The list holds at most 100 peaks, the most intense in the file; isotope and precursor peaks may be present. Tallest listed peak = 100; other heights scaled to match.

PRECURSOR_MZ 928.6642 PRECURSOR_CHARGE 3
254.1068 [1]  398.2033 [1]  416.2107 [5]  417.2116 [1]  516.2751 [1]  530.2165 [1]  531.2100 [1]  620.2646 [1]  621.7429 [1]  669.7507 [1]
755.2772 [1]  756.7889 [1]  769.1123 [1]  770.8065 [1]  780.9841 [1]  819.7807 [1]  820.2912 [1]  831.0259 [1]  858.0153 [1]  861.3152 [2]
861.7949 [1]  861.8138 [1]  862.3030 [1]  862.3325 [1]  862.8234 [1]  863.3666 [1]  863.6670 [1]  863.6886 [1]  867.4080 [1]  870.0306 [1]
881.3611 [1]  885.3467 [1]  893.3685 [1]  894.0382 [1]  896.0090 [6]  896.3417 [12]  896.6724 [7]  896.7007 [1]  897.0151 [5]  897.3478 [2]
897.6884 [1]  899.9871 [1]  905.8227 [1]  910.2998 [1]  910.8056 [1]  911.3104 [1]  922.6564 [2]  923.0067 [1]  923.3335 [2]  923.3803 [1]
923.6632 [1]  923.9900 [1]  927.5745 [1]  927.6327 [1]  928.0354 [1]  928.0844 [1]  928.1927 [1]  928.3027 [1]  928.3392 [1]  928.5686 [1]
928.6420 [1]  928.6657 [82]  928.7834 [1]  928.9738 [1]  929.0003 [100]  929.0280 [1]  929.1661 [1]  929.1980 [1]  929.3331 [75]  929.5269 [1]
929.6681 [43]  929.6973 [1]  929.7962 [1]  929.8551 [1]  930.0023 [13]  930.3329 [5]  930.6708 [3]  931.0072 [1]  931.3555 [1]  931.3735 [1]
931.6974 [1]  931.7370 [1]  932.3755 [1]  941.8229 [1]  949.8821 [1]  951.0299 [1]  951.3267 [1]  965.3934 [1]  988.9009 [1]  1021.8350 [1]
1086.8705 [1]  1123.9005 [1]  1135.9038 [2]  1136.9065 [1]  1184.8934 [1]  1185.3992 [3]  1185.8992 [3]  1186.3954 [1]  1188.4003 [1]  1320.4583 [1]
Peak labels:
- 416.21: y4
- 965.39: y9
- 1185.40: y20 2+
- 530.22: b4
- 885.35: b7 +EPE
- 755.28: b12 2+
- 819.78: b13 2+ +E
- 910.30: b14 2+ +T(+79.97)
- 1184.89: b19 2+
- 398.20: y4-H2O
- 867.41: y9-H3PO4
- 941.82: y16-NH3 2+
- 1320.46: b10-NH3
- 620.26: b10-H3PO4 2+
- 770.81: b13-H3PO4 2+
- 861.32: b14-H3PO4 2+
- 1021.84: b17-H3PO4 2+
- 1135.90: b19-H3PO4 2+
- 896.01: parent-H3PO4 3+
- 922.66: parent-H2O 3+
- 923.01: parent-NH3 3+
- 928.67: parent 3+
- 417.21: y4 isotope
- 861.81: b14-H3PO4 2+ isotope
- 896.34: parent-H3PO4 3+ isotope
- 896.67: parent-H3PO4 3+ 2nd isotope
- 910.81: b14 2+ isotope
- 911.31: b14 2+ 2nd isotope
- 923.33: parent-NH3 3+ isotope
- 923.66: parent-NH3 3+ 2nd isotope
- 923.99: parent-NH3 3+ 3rd isotope
- 929.00: parent 3+ isotope
- 1185.90: y20 2+ isotope
- 1186.40: y20 2+ 2nd isotope
Possible peptides: {"REEDEPEERS(+79.97)GDET(+79.97)PGS(+79.97)EVPGDK": "almost certain, 98%"}
Mods: phosphorylation on S10, phosphorylation on T14 and phosphorylation on S17
Theoretical neutral mass: 2782.9886 Da
Error: -6.4 ppm
Matched intensity: 58%
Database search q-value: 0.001
Measured neutral mass: 2782.971 Da
Order taken from the database: R1-E3, E5-E7, E8-D12, P15-V19, P20-K23

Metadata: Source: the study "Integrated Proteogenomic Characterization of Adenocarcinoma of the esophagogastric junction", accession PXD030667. The biological material was derived from Homo sapiens. The peptides result from digestion with trypsin. The experiment used autoflex as its mass spectrometer.